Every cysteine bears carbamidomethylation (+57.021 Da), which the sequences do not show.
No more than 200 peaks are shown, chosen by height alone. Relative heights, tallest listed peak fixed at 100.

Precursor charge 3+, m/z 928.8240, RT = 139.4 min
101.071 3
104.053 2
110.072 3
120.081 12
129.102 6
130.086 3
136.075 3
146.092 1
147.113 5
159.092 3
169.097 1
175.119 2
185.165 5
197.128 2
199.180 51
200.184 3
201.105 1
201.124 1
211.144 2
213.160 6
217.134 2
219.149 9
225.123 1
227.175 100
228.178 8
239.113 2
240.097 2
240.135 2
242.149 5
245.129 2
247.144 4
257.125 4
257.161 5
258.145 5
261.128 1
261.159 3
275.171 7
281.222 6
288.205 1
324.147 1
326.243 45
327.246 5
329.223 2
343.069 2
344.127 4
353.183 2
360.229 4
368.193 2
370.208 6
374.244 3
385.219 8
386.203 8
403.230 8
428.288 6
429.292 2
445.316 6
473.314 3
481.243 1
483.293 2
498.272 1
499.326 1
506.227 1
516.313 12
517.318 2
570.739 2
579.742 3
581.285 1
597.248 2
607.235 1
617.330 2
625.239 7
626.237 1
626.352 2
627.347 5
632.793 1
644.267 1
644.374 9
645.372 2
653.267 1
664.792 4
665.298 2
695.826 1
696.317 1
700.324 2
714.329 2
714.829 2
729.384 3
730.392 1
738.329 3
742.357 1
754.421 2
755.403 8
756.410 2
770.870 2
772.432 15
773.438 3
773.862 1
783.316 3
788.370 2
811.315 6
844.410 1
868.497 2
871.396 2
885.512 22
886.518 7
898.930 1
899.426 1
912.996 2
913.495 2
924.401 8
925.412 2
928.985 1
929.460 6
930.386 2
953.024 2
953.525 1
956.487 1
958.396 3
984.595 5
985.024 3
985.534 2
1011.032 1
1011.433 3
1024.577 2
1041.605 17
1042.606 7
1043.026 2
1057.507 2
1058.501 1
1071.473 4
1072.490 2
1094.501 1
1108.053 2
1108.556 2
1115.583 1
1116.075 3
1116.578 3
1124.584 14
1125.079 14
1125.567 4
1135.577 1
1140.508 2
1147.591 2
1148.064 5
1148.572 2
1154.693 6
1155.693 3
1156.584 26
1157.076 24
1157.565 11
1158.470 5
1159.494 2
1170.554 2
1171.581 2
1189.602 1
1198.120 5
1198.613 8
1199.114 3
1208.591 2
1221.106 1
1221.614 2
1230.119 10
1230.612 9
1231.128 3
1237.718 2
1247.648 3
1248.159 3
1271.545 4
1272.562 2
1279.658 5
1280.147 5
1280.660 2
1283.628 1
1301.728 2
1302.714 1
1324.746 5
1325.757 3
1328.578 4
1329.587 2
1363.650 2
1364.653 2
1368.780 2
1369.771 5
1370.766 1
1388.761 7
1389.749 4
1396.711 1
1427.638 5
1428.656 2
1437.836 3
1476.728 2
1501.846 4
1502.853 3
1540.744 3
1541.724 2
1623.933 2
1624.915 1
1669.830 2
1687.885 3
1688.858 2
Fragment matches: y1 +K 147.113; y2 +Q 275.171; y3 +Q 403.230; y4 +L 516.313; y5 +Q 644.374; y6 +Q 772.432; y7 +I 885.512; y8 +V 984.595; y9 +G 1041.605; y10 +L 1154.693; y11 +M(ox) 1301.728; y12 +S 1388.761; y13 +L 1501.846; y15++ +HW 912.996; y17++ +GS 985.024; y19++ +MD 1108.053; y20++ +P 1156.584; y21++ +F 1230.119; y22++ +V 1279.658; b2 +LL 227.175; b3 +V 326.243; b4 +F 473.314; b11 1283.628; b12 +L 1396.711; y1-H2O 129.102; y1-NH3 130.086; y2-H2O 257.161; y2-NH3 258.145; y3-H2O 385.219; y3-NH3 386.203; y5-NH3 627.347; y6-NH3 755.403; y7-NH3 868.497; y9-NH3 1024.577; y13-CH4SO 1437.836; y14-CH4SO 1623.933; y17-CH4SO++ 953.024; y20-CH4SO++ 1124.584; y20-H2O++ 1147.591; y20-NH3++ 1148.064; y21-CH4SO++ 1198.120; y21-H2O++ 1221.106; y22-CH4SO++ 1247.648; a2 199.180; a4 445.316; int. LV-CO 185.165; int. LS 201.124; int. LV 213.160; int. FP-CO 217.134; int. VF-CO 219.149; int. IQ 242.149; int. FP 245.129; int. VF 247.144; int. QQ 257.125; int. M(ox)L 261.128; int. HW 324.147; int. PMD 344.127; int. LVF 360.229; int. IQQ 370.208; int. IQQL 483.293; int. QQLQ 498.272; int. PMDGSH 625.239; imm Q 101.071; imm M 104.053; imm H 110.072; imm F 120.081; imm W 159.092; a2 isotope 200.184; b2 isotope 228.178; b3 isotope 327.246; y4 isotope 517.318; int. PMDGSH isotope 626.237; y5 isotope 645.372; y6-NH3 isotope 756.410; y6 isotope 773.438; y7 isotope 886.518; y15++ isotope 913.495; y17-CH4SO++ isotope 953.525; y17++ isotope 985.534; y9 isotope 1042.606; y19++ isotope 1108.556; y20-CH4SO++ isotope 1125.079; y20-NH3++ isotope 1148.572; y10 isotope 1155.693; y20++ isotope 1157.076; y21-CH4SO++ isotope 1198.613; y21-CH4SO++ 2nd isotope 1199.114; y21-H2O++ isotope 1221.614; y21++ isotope 1230.612; y22-CH4SO++ isotope 1248.159; y13 isotope 1502.853
Match: LLVFPMDGSHWLSM(ox)LGVIQQLQQK (confidence 0.99)
Mods: oxidation on M14
Theoretical neutral mass: 2783.4503 Da
Bonds covered: 19 of 23
Order taken from the database: M6-D7, G8-S9, H10-W11

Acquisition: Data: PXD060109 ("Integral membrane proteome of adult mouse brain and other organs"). organism=Mus musculus. Proteolysis: trypsin.